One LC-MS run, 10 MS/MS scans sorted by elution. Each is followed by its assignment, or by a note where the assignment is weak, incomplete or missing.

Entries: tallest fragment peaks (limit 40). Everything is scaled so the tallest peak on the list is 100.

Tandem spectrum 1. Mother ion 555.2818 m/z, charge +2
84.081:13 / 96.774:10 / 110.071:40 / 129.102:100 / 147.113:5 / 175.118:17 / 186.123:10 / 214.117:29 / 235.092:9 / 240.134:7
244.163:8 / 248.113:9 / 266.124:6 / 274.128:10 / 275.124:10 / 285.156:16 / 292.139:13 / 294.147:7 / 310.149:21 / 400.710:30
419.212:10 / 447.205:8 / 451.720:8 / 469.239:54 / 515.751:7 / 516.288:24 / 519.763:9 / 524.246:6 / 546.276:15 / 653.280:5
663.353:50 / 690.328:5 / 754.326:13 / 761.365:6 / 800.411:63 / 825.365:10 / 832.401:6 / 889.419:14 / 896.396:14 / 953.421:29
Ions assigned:
* 110.07 = Imm-H
* 175.12 = y1
* 275.12 = int. HH
* 285.16 = int. NAV
* 292.14 = b3-H2O
* 310.15 = b3
* 400.71 = y7^2+
* 419.21 = a4
* 447.21 = b4
* 469.24 = y8^2+
* 516.29 = y5
* 519.76 = y9^2+
* 546.28 = precursor-H2O^2+
* 663.35 = y6
* 800.41 = y7
Proposed sequence: ATHHFGNAVR [0.99]
PTMs: none
Monoisotopic mass: 1108.5526 Da

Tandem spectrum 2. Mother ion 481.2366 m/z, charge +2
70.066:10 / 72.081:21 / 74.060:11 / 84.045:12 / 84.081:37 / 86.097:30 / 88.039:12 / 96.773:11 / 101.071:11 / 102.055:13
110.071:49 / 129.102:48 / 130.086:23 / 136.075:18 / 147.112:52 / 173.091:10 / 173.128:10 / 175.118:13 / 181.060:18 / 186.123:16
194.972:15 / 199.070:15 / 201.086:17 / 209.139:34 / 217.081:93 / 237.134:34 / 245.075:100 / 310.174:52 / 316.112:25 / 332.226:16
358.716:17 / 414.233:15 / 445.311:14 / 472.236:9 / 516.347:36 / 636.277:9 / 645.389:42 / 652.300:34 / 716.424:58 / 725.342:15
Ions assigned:
* 72.08 = Imm-V
* 84.08 = Imm-K-NH3
* 88.04 = Imm-D
* 110.07 = Imm-H
* 129.10 = y1-H2O
* 130.09 = y1-NH3
* 136.08 = Imm-Y
* 147.11 = y1
* 209.14 = a2
* 237.13 = b2
* 310.17 = y2
* 472.24 = precursor-H2O^2+
* 652.30 = b6
* 725.34 = y6
Proposed sequence: HVNSVDYK [0.90]
PTMs: none
Monoisotopic mass: 960.4665 Da

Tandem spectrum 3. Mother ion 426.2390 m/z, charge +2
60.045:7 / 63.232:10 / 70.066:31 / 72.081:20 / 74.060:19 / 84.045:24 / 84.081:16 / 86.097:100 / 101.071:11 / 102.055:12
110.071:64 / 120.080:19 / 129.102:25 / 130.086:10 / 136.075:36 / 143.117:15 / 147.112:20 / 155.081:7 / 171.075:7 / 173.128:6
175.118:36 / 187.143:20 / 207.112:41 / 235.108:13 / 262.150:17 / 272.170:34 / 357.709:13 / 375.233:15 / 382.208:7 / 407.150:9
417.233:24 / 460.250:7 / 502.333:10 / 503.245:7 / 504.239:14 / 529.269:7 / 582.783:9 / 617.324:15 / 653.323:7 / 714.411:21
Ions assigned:
* 70.07 = Imm-P
* 74.06 = Imm-T
* 86.10 = Imm-L/I
* 110.07 = Imm-H
* 175.12 = y1
* 357.71 = y6^2+
* 417.23 = precursor-H2O^2+
* 502.33 = y4
* 714.41 = y6
Proposed sequence: HPDLTIR [0.80]; or something else [0.20]

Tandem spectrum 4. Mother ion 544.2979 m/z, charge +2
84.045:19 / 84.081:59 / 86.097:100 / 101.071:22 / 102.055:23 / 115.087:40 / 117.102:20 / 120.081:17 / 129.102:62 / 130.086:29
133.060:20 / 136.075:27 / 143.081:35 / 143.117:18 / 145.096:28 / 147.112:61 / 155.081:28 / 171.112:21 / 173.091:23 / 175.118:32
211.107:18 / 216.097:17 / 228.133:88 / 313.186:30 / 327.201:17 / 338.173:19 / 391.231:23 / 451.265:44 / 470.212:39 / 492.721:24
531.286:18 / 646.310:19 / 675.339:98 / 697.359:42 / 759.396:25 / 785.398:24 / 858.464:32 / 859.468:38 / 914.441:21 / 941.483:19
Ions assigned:
* 84.08 = Imm-K-NH3
* 86.10 = Imm-L/I
* 120.08 = Imm-F
* 129.10 = y1-H2O
* 130.09 = y1-NH3
* 147.11 = y1
* 216.10 = a3
* 391.23 = y3
* 451.27 = y8^2+
* 697.36 = b7
* 941.48 = b9
Proposed sequence: ADGSRPLPFK [0.90]
PTMs: none
Monoisotopic mass: 1086.5822 Da

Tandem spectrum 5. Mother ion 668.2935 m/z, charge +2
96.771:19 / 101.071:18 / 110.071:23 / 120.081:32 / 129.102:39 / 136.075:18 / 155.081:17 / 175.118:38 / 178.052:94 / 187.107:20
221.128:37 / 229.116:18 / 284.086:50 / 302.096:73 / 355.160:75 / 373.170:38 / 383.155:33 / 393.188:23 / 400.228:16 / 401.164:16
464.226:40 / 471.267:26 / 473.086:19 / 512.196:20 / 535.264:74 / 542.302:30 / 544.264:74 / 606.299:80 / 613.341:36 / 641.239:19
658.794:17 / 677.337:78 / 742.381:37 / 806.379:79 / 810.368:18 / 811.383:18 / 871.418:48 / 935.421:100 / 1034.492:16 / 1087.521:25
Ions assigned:
* 175.12 = y1
* 229.12 = int. VE
* 284.09 = b3-H2O
* 302.10 = b3
* 373.17 = a4
* 383.16 = b4-H2O
* 393.19 = y3
* 400.23 = y4-CH4SO
* 401.16 = b4
* 464.23 = y4
* 471.27 = y5-CH4SO
* 512.20 = b5-H2O
* 535.26 = y5
* 542.30 = y6-CH4SO
* 606.30 = y6
* 613.34 = y7-CH4SO
* 641.24 = b6-H2O
* 677.34 = y7
* 742.38 = y8-CH4SO
* 806.38 = y8
* 871.42 = y9-CH4SO
* 935.42 = y9
* 1034.49 = y10
Proposed sequence: EGDVEEAAAAAM(ox)R [0.99]
PTMs: oxidation on M12
Monoisotopic mass: 1334.5772 Da

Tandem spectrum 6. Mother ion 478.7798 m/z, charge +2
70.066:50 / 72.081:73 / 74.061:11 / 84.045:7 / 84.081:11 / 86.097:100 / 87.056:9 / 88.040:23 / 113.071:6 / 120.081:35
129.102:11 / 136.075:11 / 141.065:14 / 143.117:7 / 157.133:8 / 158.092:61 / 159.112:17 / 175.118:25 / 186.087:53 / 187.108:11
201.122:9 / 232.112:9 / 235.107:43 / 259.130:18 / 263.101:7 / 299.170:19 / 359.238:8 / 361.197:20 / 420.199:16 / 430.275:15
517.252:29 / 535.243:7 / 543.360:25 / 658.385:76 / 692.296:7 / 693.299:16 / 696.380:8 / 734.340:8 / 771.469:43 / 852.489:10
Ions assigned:
* 86.10 = Imm-L/I
* 87.06 = a1
* 88.04 = Imm-D
* 158.09 = a2
* 175.12 = y1
* 186.09 = b2
* 299.17 = b3
* 359.24 = y3
* 430.28 = y4
* 543.36 = y5
* 658.39 = y6
* 771.47 = y7
Proposed sequence: NAIDLALAR [0.99]
PTMs: none
Monoisotopic mass: 955.5451 Da

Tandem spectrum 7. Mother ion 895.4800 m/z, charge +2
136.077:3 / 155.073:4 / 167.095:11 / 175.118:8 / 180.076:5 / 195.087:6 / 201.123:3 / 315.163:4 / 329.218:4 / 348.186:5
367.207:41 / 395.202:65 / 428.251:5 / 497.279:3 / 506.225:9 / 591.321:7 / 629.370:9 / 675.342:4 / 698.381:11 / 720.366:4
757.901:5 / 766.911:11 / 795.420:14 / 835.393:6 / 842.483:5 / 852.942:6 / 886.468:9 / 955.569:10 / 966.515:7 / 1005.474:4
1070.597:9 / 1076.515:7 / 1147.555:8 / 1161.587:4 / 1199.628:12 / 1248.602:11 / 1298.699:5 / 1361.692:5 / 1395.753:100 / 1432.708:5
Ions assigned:
* 175.12 = y1
* 195.09 = int. GH
* 201.12 = b2
* 367.21 = a4
* 395.20 = b4
* 591.32 = b6
* 629.37 = y7
* 698.38 = y14^2+
* 720.37 = b7
* 757.90 = y15-H2O^2+
* 766.91 = y15^2+
* 795.42 = y16^2+
* 835.39 = b8
* 842.48 = y9
* 886.47 = precursor-H2O^2+
* 955.57 = y10
* 1070.60 = y11
* 1161.59 = b11
* 1199.63 = y12
* 1298.70 = y13
* 1395.75 = y14
Proposed sequence: SLGHPVEDLNVGGGLGIR [0.99]
PTMs: none
Monoisotopic mass: 1788.9482 Da

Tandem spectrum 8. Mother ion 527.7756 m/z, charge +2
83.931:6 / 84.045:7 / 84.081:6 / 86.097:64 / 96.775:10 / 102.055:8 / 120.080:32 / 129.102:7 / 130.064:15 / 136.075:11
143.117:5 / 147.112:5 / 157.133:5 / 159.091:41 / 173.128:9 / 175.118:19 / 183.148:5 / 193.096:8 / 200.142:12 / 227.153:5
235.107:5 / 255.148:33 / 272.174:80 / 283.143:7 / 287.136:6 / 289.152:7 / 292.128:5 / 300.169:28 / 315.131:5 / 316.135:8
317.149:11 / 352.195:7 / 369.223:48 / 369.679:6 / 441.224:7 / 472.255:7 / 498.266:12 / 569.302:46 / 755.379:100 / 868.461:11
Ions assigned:
* 84.05 = Imm-E-H2O
* 86.10 = Imm-L/I
* 102.06 = Imm-E
* 159.09 = Imm-W
* 175.12 = y1
* 300.17 = b2
* 352.20 = y3-NH3
* 369.22 = y3
* 369.68 = y6-NH3^2+
* 498.27 = y4
* 569.30 = y5
* 755.38 = y6
* 868.46 = y7
Proposed sequence: WLWAEPPR [0.99]
PTMs: none
Monoisotopic mass: 1053.5396 Da

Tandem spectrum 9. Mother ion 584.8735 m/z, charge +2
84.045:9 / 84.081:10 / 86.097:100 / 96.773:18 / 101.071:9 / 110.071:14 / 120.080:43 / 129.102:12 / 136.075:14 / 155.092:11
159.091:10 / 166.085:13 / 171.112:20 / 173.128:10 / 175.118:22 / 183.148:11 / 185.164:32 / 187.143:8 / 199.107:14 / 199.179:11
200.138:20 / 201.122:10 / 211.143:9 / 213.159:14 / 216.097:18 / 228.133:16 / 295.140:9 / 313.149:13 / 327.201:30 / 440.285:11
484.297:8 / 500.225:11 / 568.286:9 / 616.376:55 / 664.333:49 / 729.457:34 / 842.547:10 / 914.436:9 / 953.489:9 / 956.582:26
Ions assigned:
* 86.10 = Imm-L/I
* 171.11 = int. LG
* 175.12 = y1
* 185.16 = a2
* 200.14 = int. IN-CO
* 213.16 = b2
* 216.10 = int. GGT
* 228.13 = int. IN
* 327.20 = b3
* 440.29 = b4
* 616.38 = y6
* 729.46 = y7
* 842.55 = y8
* 956.58 = y9
Proposed sequence: VINLLGGTIIR [0.99]
PTMs: none
Monoisotopic mass: 1167.7339 Da

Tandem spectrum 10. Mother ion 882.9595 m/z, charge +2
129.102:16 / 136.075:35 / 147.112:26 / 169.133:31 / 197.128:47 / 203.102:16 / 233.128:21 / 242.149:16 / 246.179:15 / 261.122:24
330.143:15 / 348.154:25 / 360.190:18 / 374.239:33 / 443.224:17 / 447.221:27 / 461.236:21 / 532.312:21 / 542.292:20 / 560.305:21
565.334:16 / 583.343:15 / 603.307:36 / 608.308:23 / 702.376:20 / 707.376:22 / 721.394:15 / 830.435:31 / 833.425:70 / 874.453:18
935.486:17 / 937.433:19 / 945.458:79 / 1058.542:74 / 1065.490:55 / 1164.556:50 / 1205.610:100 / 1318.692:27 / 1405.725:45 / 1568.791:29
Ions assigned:
* 129.10 = y1-H2O
* 136.08 = Imm-Y
* 147.11 = y1
* 169.13 = a2
* 197.13 = b2
* 233.13 = int. PY-CO
* 246.18 = y2
* 261.12 = int. PY
* 330.14 = int. PYS-H2O
* 348.15 = int. PYS
* 360.19 = b3
* 374.24 = y4
* 447.22 = b4
* 461.24 = int. PYSL
* 532.31 = a5
* 542.29 = b5-H2O
* 560.31 = b5
* 603.31 = y6
* 608.31 = int. PYSLF
* 702.38 = y7
* 707.38 = b6
* 830.44 = y8
* 833.43 = y15^2+
* 874.45 = precursor-NH3^2+
* 935.49 = b8
* 945.46 = y9
* 1058.54 = y10
* 1205.61 = y11
* 1318.69 = y12
* 1405.73 = y13
* 1568.79 = y14
Proposed sequence: VPYSLFLDQVNDGAVK [0.99]
PTMs: none
Monoisotopic mass: 1763.9094 Da

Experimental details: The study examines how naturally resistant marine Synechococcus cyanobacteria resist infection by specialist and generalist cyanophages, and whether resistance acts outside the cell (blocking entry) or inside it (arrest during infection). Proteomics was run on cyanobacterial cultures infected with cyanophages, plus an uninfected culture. The sample: organism: Synechococcus; treatment: cyanophage infection. The peptides result from digestion with trypsin. Data were collected with HCD fragmentation on Q Exactive.